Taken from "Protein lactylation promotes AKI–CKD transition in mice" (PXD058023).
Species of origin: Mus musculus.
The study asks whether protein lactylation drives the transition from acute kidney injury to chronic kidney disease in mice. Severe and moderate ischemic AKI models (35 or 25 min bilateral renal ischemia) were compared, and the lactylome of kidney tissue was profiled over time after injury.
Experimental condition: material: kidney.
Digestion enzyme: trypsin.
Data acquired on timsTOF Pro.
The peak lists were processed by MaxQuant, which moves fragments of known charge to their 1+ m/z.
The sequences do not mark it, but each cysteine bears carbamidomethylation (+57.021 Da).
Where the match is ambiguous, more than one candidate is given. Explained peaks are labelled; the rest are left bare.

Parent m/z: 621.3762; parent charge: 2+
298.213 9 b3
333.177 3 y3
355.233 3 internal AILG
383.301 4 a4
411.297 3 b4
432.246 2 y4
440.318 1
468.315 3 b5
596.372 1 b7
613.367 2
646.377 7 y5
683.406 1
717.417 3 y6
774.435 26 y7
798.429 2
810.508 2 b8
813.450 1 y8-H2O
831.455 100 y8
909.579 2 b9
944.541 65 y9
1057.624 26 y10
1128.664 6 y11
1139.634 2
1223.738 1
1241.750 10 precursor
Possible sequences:
- LAILGGAK[+86.0368]VADK (confidence 0.90)
Elemental formula: C56H100N14O17
Calculated mass: 1240.7391 Da
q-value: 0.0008
Protein match: Phosphoglycerate kinase 1 (Pgk1, P09411)